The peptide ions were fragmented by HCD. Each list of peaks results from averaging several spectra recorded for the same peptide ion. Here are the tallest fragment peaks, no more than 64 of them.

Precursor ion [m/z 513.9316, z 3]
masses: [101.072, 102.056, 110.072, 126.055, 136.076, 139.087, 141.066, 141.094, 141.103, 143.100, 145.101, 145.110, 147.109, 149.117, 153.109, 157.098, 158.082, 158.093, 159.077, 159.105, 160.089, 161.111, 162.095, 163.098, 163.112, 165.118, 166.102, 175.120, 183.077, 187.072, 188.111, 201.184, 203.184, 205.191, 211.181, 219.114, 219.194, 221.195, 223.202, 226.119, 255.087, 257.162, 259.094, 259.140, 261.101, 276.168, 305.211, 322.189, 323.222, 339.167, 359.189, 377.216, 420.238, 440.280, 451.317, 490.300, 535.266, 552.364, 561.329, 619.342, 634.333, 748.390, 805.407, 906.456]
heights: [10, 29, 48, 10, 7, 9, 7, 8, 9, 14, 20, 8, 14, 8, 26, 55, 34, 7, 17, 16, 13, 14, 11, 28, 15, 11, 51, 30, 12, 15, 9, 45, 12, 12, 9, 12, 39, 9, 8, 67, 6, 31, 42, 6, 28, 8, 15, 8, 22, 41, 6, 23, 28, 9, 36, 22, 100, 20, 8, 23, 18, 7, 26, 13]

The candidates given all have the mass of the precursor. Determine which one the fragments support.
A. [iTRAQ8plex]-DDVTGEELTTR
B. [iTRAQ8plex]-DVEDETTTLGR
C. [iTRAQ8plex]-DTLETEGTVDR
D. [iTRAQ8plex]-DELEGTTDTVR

(A)

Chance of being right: 99%
Peak identities: 102.06 = immonium E, 158.09 = y1-NH3, 175.12 = y1, 259.14 = y2-NH3, 276.17 = y2, 305.21 = cleaved tag, 377.22 = y3, 420.24 = b1, 490.30 = y4, 535.27 = b2, 619.34 = y5, 634.33 = b3, 748.39 = y6, 805.41 = y7, 906.46 = y8